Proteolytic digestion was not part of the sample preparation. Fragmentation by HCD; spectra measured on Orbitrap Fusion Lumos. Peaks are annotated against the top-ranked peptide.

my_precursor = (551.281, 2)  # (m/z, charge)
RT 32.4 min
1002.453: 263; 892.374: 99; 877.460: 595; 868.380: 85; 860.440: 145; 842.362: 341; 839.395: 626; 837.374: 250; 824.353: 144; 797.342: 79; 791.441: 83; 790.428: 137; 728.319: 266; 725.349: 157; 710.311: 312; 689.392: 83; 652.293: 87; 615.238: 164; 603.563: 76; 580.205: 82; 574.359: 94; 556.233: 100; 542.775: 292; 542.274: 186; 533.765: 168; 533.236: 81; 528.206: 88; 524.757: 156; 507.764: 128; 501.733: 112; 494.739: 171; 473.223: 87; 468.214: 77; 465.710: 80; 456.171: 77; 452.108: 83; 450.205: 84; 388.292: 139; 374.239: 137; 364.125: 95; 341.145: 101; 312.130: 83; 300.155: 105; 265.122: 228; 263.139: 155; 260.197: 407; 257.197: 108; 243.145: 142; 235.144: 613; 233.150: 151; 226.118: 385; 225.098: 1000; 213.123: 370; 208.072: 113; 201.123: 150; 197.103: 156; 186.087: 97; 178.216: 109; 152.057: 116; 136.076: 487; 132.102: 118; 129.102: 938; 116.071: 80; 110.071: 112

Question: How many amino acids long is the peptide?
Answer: The peptide is 10 residues long.

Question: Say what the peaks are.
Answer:
* 132.10 = y1+ +I
* 260.20 = y2+ +K
* 374.24 = y3+ +N
* 574.36 = y5+ +SL
* 790.43 = y7+ +TD
* 877.46 = y8+ +S
* 507.76 = y9++ +H
* 225.10 = b2+ +SH
* 312.13 = b3+ +S
* 528.21 = b5+ +TD
* 615.24 = b6+ +S
* 728.32 = b7+ +L
* 842.36 = b8+ +N
* 860.44 = y8-NH3+
* 710.31 = b7-H2O+
* 824.35 = b8-H2O+
* 197.10 = a2+
* 542.27 = precursor-H2O++
* 110.07 = imm H

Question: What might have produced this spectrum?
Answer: {"SHSTDSLNKI": "almost certain"}

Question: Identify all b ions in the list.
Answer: b2, b3, b5, b6, b7 and b8.

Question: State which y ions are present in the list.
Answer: y1, y2, y3, y5, y7, y8 and y9.

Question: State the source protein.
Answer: A-kinase anchor protein 13 (AKAP13, Q12802), residues 1927 to 1936.

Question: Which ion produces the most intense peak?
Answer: The peak at m/z 225.098 is assigned to b2+, which represents the first 2 residues (SH), charge 1+.